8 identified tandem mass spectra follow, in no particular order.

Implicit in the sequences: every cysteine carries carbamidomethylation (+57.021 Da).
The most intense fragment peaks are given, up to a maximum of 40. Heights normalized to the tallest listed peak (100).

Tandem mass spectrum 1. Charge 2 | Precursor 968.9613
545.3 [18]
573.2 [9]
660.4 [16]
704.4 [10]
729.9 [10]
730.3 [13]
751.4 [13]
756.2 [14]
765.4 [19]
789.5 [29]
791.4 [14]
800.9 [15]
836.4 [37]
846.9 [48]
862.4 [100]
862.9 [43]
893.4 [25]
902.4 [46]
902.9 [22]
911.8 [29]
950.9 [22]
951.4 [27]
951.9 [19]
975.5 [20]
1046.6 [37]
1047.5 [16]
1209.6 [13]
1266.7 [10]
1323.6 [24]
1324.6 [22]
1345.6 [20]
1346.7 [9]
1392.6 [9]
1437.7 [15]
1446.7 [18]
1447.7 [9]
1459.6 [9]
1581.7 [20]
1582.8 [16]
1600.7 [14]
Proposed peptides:
1) NLQGSNGGYAWEDEIKR | 0.99
Modified residues: none
Monoisotopic mass: 1935.9075 Da
Protein: General transcription and DNA repair factor IIH subunit SSL1 (SSL1, Q04673)
Order not shown by the fragments: N1-Q3, G4-S5, E14-R17
Peak labels: y8 (1046.6) | y6 (789.5) | y11 (1323.6) | y11+i (1324.6) | y14 (1581.7) | y7 (975.5) | y4 (545.3) | y8+i (1047.5) | y5 (660.4) | y14+i (1582.8) | y12 (1437.7) | y14^2 (791.4) | y9 (1209.6) | y10 (1266.7) | b13 (1392.6)

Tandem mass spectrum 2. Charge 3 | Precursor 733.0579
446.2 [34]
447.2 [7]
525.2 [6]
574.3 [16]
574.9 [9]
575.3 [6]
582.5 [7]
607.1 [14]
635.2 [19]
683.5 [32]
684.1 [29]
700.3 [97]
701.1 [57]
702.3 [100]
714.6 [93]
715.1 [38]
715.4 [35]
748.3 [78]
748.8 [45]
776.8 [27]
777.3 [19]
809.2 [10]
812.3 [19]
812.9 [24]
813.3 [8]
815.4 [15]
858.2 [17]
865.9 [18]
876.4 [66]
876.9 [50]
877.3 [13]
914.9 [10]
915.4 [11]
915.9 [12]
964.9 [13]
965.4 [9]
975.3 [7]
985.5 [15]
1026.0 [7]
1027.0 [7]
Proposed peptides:
1) GTEARPPIVQYGLLGAQPDSK | 0.90
Modified residues: none
Monoisotopic mass: 2196.1539 Da
Protein: DNA repair protein RAD2 (RAD2, P07276)
Order not shown by the fragments: G1-Q10, P18-S20
Peak labels: y7 (702.3) | b14^2 (748.3) | b17^2 (876.4) | y4 (446.2) | b15^2 (776.8) | b16^2 (812.9) | b12^2 (635.2) | y5 (574.3) | y10 (985.5) | y8 (815.4) | b11^2 (607.1) | y11^2 (574.9) | b20^2 (1026.0) | y4+i (447.2) | b10^2 (525.2)

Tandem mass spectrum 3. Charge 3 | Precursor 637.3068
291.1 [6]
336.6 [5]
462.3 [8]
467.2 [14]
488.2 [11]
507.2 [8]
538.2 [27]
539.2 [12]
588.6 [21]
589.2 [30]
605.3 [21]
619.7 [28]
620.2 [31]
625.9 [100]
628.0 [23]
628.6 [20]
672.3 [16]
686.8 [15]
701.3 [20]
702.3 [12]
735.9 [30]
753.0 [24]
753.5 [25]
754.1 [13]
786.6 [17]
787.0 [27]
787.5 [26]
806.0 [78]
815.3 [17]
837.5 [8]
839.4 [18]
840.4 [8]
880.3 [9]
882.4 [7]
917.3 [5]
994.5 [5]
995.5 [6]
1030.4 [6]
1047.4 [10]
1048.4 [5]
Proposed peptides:
1) KEFIASGFNTNYAYER | 0.99
Modified residues: none
Monoisotopic mass: 1908.9006 Da
Protein: RNA polymerase II transcription factor B subunit 3 (TFB3, Q03290)
Order not shown by the fragments: K1-F3, I4-F8, Y14-R16
Peak labels: y9^2 or b5 (589.2) | y4 (538.2) | y13^2 (753.5) | b11^2 (605.3) | y5 (701.3) | y6 (815.3) | b12^2 (686.8) | y3 (467.2) | y5+i (702.3) | y4+i (539.2) | b8 (880.3) | y15-H2O^2 (882.4) | y8 (1030.4) | b9 (994.5)

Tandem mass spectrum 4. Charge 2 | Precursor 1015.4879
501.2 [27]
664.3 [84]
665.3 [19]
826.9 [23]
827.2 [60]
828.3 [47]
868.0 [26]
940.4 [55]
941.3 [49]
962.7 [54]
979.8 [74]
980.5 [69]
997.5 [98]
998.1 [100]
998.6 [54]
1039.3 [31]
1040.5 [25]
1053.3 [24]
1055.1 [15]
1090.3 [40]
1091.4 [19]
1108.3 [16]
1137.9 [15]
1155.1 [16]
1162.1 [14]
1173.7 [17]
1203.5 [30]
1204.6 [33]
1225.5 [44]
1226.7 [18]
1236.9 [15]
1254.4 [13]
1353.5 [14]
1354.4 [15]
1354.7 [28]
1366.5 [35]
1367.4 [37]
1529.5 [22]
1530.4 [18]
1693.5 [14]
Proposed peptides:
1) DYVEGLQWVLYYYYR | 0.99
Modified residues: none
Monoisotopic mass: 2028.9622 Da
Protein: 5'-3' exoribonuclease 1 (XRN1, P22147)
Order not shown by the fragments: D1-V3, E4-L6, Y13-R15
Peak labels: y4 (664.3) | y5 (827.2) | y6 (940.4) | y8 (1225.5) | b9 (1090.3) | b11+i (1367.4) | b11 (1366.5) | y7 (1039.3) | b10 (1203.5) | y3 (501.2) | y7+i (1040.5) | y12^2 (826.9) | b12 (1529.5) | b9+i (1091.4) | y4+i (665.3) | y8+i (1226.7) | b12+i (1530.4) | y9 (1353.5)

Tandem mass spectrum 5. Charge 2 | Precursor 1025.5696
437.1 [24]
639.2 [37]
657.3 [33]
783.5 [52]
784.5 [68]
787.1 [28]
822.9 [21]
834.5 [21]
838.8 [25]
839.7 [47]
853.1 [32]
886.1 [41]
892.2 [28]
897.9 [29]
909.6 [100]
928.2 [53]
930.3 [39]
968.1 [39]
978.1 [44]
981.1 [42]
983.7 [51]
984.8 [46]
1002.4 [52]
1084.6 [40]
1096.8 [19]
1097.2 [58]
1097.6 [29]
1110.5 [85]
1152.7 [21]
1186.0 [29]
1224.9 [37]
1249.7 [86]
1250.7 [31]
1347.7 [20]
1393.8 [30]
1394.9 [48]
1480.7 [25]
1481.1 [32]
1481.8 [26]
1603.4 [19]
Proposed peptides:
1) [Gln->pyro-Glu]-QVTEESPSLLTVIIEIAPK | 0.90
Modified residues: cyclisation to pyroglutamate on the N-terminus
Monoisotopic mass: 2049.1245 Da
Protein: General transcription and DNA repair factor IIH subunit TFB4 (TFB4, Q12004)
Order not shown by the fragments: Q1-E5, P7-L9, T11-V12, I13-K19
Peak labels: b12-H2O (1249.7) | y7 (783.5) | y9 (983.7) | b6-H2O (639.2) | b6 (657.3) | y14 (1481.1) | b12-H2O+i (1250.7) | y13 (1393.8) | y10 (1096.8)

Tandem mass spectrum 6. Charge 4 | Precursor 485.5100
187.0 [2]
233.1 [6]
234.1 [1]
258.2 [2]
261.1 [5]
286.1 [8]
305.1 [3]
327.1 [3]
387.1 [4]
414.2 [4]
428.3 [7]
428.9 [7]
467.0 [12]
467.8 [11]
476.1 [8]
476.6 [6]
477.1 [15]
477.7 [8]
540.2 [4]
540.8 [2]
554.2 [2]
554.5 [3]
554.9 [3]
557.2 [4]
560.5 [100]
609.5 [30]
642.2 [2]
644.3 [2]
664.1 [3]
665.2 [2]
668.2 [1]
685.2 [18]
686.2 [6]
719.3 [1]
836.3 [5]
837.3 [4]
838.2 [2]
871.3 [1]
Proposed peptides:
1) APFIKSESKPFSSDALSK | 0.90
Modified residues: none
Monoisotopic mass: 1938.0098 Da
Protein: Regulatory protein SIR4 (SIR4, P11978)
Order not shown by the fragments: A1-K5, S6-K18
Peak labels: y8-H2O (836.3) | b5 (557.2)

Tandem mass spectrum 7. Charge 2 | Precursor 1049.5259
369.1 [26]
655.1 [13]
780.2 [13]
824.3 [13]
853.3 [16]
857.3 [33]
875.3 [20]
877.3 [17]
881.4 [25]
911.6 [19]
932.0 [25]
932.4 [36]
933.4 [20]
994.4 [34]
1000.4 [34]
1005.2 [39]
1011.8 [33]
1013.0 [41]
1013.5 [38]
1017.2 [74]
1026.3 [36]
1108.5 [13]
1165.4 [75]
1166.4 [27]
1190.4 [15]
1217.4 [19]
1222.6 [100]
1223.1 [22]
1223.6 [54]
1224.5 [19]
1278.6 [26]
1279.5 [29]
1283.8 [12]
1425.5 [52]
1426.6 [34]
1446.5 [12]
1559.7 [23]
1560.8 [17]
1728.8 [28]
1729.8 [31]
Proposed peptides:
1) DTQQSIFLGNITQLYDNK | 0.99
Modified residues: none
Monoisotopic mass: 2097.0378 Da
Protein: Autophagy-related protein 11 (ATG11, Q12527)
Order not shown by the fragments: D1-Q3, Q4-I6, Y15-K18
Peak labels: y10 (1165.4) | y12 (1425.5) | y8 (994.4) | y12+i (1426.6) | y10+i (1166.4) | y11 (1278.6) | y7 (881.4) | b14 (1559.7) | b11 (1217.4) | b14+i (1560.8) | y15^2 (877.3) | b6-H2O (655.1) | y6 (780.2) | y9 (1108.5) | b13 (1446.5)

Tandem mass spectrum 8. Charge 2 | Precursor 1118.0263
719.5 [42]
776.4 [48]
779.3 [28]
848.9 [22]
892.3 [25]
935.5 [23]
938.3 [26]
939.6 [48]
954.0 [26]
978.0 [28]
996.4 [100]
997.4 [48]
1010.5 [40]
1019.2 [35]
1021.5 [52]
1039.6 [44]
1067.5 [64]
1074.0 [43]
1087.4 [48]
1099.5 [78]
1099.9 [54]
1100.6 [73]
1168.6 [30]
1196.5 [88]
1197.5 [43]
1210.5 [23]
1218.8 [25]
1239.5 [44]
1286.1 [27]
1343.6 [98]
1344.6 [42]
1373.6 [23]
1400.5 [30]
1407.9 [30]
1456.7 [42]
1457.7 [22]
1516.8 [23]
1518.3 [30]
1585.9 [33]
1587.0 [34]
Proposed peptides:
1) TGNDYVELFEAGYGGSDLVTK | 0.90
Modified residues: none
Monoisotopic mass: 2234.0379 Da
Protein: Signal recognition particle receptor subunit alpha homolog (SRP101, P32916)
Order not shown by the fragments: T1-V6, G15-K21
Peak labels: y10 (996.4) | y13 (1343.6) | y12 (1196.5) | y11 (1067.5) | b9-H2O (1021.5) | y8 (776.4) | y9 (939.6) | y10+i (997.4) | b11 (1239.5) | b9 (1039.6) | y12+i (1197.5) | y13+i (1344.6) | y7 (719.5) | y14 (1456.7) | y15+i (1587.0) | y15 (1585.9) | b10 (1168.6) | b7 (779.3) | b8 (892.3) | b14 (1516.8) | y14+i (1457.7)

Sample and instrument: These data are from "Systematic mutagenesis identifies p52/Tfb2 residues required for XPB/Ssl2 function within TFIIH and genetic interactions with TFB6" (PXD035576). Biological source: Saccharomyces cerevisiae. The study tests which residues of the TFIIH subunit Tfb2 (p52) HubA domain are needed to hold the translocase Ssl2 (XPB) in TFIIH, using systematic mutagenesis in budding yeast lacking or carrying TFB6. Cleavage enzyme: trypsin. Data acquired on Orbitrap Eclipse. Fragment tolerance: 0.5 m/z.